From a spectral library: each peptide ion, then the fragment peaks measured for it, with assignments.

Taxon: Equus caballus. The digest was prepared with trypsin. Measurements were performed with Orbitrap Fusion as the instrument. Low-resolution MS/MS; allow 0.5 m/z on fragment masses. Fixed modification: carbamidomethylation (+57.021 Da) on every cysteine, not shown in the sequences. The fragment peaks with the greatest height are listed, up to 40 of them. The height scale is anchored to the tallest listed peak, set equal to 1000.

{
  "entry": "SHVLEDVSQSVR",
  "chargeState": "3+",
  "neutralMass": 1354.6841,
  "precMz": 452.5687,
  "productMz": [264.8,288.7,361.3,376.8,390.7,391.4,414.2,425.4,431.5,432.3,434.1,434.9,436.6,437.3,439.7,440.9,442.7,443.5,444.5,446.0,446.8,484.8,489.4,498.2,508.7,509.4,531.2,535.5,541.8,552.0,557.7,563.9,565.4,571.0,576.4,577.3,601.4,621.6,681.3,780.4],
  "RelativeIntensity": [310,342,240,193,709,143,283,289,258,173,475,254,854,177,146,413,230,1000,248,717,795,175,502,164,237,181,137,167,197,196,139,255,142,151,479,181,270,171,141,314],
  "ann": ["","y(5)(2+)","y(3)","","b(7)(2+)","","","b(8)-H2O(2+)","","","b(8)(2+)","","","b(4)","","","","","","","prec-H2O(3+)","","y(4)","b(9)(2+)","","","","","b(10)(2+)","","","","","","y(5)","y(5) isotope","","","b(6)","b(7)"]
}
Confidence: 0.99

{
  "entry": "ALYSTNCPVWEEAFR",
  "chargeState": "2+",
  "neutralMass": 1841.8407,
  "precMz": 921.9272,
  "productMz": [522.3,650.3,651.4,748.5,763.9,764.5,772.7,810.2,811.3,829.8,830.5,836.0,837.5,839.4,843.0,875.5,882.4,886.6,891.2,893.5,895.8,904.0,912.9,949.2,979.0,1006.5,1033.5,1034.4,1118.9,1143.5,1145.3,1146.2,1158.7,1169.2,1193.5,1194.4,1276.9,1277.6,1307.5,1495.6],
  "RelativeIntensity": [76,65,79,98,234,116,94,77,71,136,100,135,125,222,79,69,93,103,83,77,70,171,102,74,134,70,301,93,142,92,1000,449,75,71,163,140,111,246,86,65],
  "ann": ["y(4)","b(6)","y(5)","y(12)(2+)","","","","b(7)","","y(13)(2+)","","","y(6)","","","","","y(14)(2+)","","","","","prec-H2O(2+)","","","b(9)","y(8)","y(8) isotope","","","","","","","y(9)","y(9) isotope","","","y(10)","y(12)"]
}
Confidence: 0.99

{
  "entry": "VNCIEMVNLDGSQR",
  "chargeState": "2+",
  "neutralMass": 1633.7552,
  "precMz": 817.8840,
  "productMz": [447.4,562.3,643.6,644.4,645.3,651.5,658.5,702.4,711.4,730.5,731.6,738.0,738.9,747.4,748.3,757.6,789.5,790.5,793.6,795.4,796.7,797.6,799.5,800.5,801.6,805.5,806.5,808.8,809.4,810.4,829.3,839.4,846.4,852.6,888.6,903.2,906.3,1019.6,1087.7,1148.6],
  "RelativeIntensity": [238,255,1000,525,201,195,210,280,458,269,273,268,238,184,260,198,707,256,222,382,247,276,691,507,562,291,292,517,339,183,230,205,255,213,200,185,213,241,227,373],
  "ann": ["y(4)","y(5)","","","","","","","y(12)(2+)","b(6)-NH3","","","","b(6)","","","y(7)","y(7) isotope","","","","","","","","","","prec-H2O(2+)","","","b(7)-NH3","","b(7)","","y(8)","","","y(9)","","y(10)"]
}
Confidence: 0.99

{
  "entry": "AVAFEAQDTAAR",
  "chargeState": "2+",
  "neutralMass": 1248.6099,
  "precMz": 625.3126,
  "productMz": [242.2,418.3,504.9,512.7,518.3,531.5,533.3,540.5,572.3,589.4,590.3,592.7,593.4,599.2,603.2,606.7,607.6,610.3,611.3,612.6,613.5,614.2,615.8,616.6,618.1,619.0,661.4,717.5,732.3,733.5,832.5,854.4,861.5,862.5,925.5,1004.6,1008.6,1009.6,1024.6,1079.6],
  "RelativeIntensity": [120,122,214,212,269,122,175,726,116,257,126,327,194,109,185,157,302,209,119,113,156,163,424,1000,219,213,272,112,482,129,112,237,361,146,188,122,290,111,189,250],
  "ann": ["b(3)","y(4)","y(9)(2+)","","b(5)","","y(5)","y(10)(2+)","","b(6)","b(6) isotope","","","","","","","","","","","","","prec-H2O(2+)","","","y(6)","b(7)","y(7)","y(7) isotope","b(8)","","y(8)","y(8) isotope","","b(10)","y(9)","y(9) isotope","","y(10)"]
}
Confidence: 0.99